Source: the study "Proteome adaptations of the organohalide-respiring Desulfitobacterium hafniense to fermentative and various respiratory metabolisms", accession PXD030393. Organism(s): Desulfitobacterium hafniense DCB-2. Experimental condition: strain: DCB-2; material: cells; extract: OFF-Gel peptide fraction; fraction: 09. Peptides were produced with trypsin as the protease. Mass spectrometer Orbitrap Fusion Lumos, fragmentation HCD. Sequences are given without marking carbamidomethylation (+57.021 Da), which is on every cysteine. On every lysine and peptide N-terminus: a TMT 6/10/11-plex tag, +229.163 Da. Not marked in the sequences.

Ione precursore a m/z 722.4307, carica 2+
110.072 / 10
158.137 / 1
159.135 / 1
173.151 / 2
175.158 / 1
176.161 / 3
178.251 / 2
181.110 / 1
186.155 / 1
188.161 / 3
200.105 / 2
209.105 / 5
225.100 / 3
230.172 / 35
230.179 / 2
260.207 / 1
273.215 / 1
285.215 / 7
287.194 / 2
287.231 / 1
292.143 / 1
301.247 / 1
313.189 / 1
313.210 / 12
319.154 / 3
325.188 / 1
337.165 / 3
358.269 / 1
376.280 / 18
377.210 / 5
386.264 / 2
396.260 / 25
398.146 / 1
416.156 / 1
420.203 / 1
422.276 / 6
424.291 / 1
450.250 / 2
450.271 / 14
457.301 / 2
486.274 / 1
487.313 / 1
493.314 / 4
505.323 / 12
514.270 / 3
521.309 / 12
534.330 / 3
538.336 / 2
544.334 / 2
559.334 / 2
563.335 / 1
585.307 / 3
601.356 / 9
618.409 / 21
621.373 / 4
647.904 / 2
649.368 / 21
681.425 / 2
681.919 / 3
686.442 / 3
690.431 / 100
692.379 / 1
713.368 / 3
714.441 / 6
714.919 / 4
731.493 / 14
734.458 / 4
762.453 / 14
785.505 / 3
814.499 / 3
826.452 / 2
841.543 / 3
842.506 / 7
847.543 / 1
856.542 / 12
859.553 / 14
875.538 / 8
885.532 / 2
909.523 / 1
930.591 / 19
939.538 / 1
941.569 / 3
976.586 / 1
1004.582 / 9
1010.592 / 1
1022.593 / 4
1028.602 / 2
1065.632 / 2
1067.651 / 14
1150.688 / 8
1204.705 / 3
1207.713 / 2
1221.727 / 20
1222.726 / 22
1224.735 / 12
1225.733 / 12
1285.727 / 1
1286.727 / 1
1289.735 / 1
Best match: M[Oxidation]HAQILEK
Posterior probability: 99%
Modified residues: oxidation on M1; Monoisotopic mass: 1442.8321 Da; Share of listed intensity explained: 57%; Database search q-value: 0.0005; From protein: Rubrerythrin (Dhaf_2304, B8FTA1); Neutral mass: 1442.847 Da
Annotation: 376.280 (y1), 505.323 (y2), 618.409 (y3), 731.493 (y4), 859.553 (y5), 930.591 (y6), 1067.651 (y7), 534.330 (y7^2), 377.210 (b1), 514.270 (b2), 585.307 (b3), 713.368 (b4), 826.452 (b5), 939.538 (b6), 358.269 (y1-H2O), 487.313 (y2-H2O), 841.543 (y5-H2O), 450.271 (b2-CH4SO), 521.309 (b3-CH4SO), 649.368 (b4-CH4SO), 762.453 (b5-CH4SO), 875.538 (b6-CH4SO), 1004.582 (b7-CH4SO), 486.274 (a2), 690.431 (precursor-CH4SO^2), 313.189 (int. AQI), 337.165 (int. HAQ), 450.250 (int. HAQI), 110.072 (Imm-H), 230.172 (tag ion)